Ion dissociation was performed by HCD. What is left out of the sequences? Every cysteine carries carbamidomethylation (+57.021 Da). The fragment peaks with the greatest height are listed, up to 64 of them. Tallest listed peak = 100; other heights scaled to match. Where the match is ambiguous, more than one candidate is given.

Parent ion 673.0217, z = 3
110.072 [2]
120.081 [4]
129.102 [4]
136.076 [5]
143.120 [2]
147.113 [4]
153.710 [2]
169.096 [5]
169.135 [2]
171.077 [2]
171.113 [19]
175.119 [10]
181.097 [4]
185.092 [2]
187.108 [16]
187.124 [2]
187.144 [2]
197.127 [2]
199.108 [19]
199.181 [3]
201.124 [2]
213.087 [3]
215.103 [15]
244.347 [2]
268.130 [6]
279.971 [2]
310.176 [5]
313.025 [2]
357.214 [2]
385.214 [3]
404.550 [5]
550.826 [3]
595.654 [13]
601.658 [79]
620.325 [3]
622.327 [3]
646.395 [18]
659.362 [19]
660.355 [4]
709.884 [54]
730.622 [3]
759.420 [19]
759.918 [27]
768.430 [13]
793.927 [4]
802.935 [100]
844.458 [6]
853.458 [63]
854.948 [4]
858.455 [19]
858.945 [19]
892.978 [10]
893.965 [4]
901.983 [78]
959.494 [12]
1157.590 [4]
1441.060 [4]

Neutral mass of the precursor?
A neutral mass of 2016.043 Da follows from (m/z − 1.00728) × 3.

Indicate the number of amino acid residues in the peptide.
Its length is 19 residues.

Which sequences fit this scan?
VDPTSVTSALREDGSLTIR (confidence 0.99)

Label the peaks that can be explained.
171.11 [internal PT-CO]; 175.12 [y1]; 181.10 [internal PT-H2O]; 185.09 [internal DP-CO]; 187.11 [a2]; 199.11 [internal PT]; 201.12 [internal VT]; 213.09 [internal DP]; 215.10 [b2]; 601.66 [y17(3+)]; 646.40 [y6]; 659.36 [y12(2+)]; 709.88 [y13(2+)]; 759.42 [y14(2+)]; 759.92 [y14(2+) M+1]; 793.93 [y15-H2O(2+)]; 802.94 [y15(2+)]; 844.46 [y16-H2O(2+)]; 853.46 [y16(2+)]; 892.98 [y17-H2O(2+)]; 901.98 [y17(2+)]; 959.49 [y18(2+)]